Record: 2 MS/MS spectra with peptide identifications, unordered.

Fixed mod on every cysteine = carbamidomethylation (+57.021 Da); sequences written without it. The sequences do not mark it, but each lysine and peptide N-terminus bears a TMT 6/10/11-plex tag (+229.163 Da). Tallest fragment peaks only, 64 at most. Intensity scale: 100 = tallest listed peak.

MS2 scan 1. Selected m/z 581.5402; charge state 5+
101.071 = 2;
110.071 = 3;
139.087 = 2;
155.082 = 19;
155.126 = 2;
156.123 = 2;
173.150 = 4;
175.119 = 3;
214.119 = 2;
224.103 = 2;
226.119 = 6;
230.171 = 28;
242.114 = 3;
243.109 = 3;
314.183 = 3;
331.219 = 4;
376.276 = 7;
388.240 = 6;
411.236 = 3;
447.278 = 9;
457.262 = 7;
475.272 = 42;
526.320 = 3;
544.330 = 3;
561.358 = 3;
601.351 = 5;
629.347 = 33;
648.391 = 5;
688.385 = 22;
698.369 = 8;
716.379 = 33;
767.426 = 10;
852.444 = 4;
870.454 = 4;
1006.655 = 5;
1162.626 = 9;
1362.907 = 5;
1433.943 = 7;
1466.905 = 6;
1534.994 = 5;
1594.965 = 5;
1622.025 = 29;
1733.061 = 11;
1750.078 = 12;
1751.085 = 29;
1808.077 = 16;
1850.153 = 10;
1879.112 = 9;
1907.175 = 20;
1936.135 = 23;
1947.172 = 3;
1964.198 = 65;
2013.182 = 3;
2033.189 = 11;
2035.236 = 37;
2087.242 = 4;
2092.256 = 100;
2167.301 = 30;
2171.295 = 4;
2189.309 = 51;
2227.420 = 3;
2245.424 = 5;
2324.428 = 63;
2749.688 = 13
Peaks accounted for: {"475.272": "b3+", "716.379": "b6+", "629.347": "b5+", "1622.025": "y9+", "230.171": "whole tag", "688.385": "a6+", "1750.078": "y10+", "1733.061": "y10-NH3+", "447.278": "a3+", "698.369": "b6-H2O+", "1433.943": "y7+", "457.262": "b3-H2O+", "376.276": "y1+", "388.240": "b2+", "226.119": "internal PGA", "1534.994": "y8+", "648.391": "y4+", "1362.907": "y6+", "601.351": "a5+", "852.444": "b8-H2O+", "2171.295": "y16-NH3+", "331.219": "b1+", "870.454": "b8+", "242.114": "internal GSP", "561.358": "y3+", "243.109": "internal GAGG", "544.330": "y3-NH3+", "214.119": "internal GGV", "101.071": "Imm-Q", "224.103": "internal GSP-H2O"}
Likeliest peptide: TGSPGSPGAGGVQSTAKKSGQK
Assignment confidence: near certain
PTMs: only the fixed ones
Theoretical neutral mass: 2902.6648 Da
Taxon: Homo sapiens
Residues whose order the peaks leave open: P4-G5, P7-G8, A9-V12, G20-Q21

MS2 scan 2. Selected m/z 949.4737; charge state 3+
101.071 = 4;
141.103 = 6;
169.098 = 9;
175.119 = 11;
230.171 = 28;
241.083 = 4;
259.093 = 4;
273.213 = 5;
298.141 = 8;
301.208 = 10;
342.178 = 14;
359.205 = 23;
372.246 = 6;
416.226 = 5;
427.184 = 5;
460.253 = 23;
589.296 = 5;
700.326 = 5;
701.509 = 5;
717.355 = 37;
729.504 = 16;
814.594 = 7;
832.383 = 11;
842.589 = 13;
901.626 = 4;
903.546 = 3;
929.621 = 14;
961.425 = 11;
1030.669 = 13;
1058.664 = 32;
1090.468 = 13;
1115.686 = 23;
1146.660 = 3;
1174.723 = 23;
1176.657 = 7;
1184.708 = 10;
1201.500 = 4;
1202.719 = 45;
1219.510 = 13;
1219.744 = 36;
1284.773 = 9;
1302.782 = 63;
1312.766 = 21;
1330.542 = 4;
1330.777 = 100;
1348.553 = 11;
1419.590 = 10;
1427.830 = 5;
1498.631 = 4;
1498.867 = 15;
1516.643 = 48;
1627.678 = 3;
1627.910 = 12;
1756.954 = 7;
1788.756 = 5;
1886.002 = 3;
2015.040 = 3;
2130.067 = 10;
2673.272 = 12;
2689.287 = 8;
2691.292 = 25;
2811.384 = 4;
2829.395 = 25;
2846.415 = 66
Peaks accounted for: {"1330.777": "b9+", "2846.415": "precursor+", "1302.782": "a9+", "1516.643": "y13+", "1202.719": "b8+", "717.355": "y6+", "1058.664": "b6+", "230.171": "whole tag", "1115.686": "b7+", "460.253": "y4+", "359.205": "y3+", "1174.723": "a8+", "1312.766": "b9-H2O+", "729.504": "b3+", "1498.867": "b11+", "929.621": "b5+", "342.178": "y3-NH3+", "1219.510": "y10+", "1030.669": "a6+", "842.589": "b4+", "1090.468": "y9+", "1627.910": "b12+", "1348.553": "y11+", "961.425": "y8+", "175.119": "y1+", "832.383": "y7+", "1419.590": "y12+", "301.208": "b1+", "1184.708": "b8-H2O+", "2130.067": "b16+", "169.098": "internal PA", "298.141": "internal PAE", "1756.954": "b13+", "814.594": "a4+", "141.103": "internal PA-CO", "372.246": "b2+", "589.296": "y5+", "273.213": "a1+", "701.509": "a3+", "1427.830": "b10+", "1788.756": "y16+", "700.326": "y6-NH3+", "427.184": "internal PAEE", "1201.500": "y10-H2O+", "101.071": "Imm-Q", "1498.631": "y13-H2O+", "1330.542": "y11-H2O+", "241.083": "internal EE-H2O", "901.626": "a5+", "259.093": "internal EE", "1886.002": "b14+", "1627.678": "y14-NH3+", "2015.040": "b15+"}
Likeliest peptide: AAKLSEGSQPAEEEEDQETPSR
Assignment confidence: near certain
PTMs: only the fixed ones
Theoretical neutral mass: 2845.3983 Da
Taxon: Homo sapiens
Residues whose order the peaks leave open: P20-S21

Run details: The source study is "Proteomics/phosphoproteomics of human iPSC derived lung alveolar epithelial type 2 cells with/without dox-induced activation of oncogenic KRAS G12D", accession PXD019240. Sample species: Homo sapiens. Peptides were produced with trypsin as the protease. The experiment used Q Exactive HF-X as its mass spectrometer. Multiply charged fragments may be listed at their singly charged m/z, since the data were charge-deconvoluted.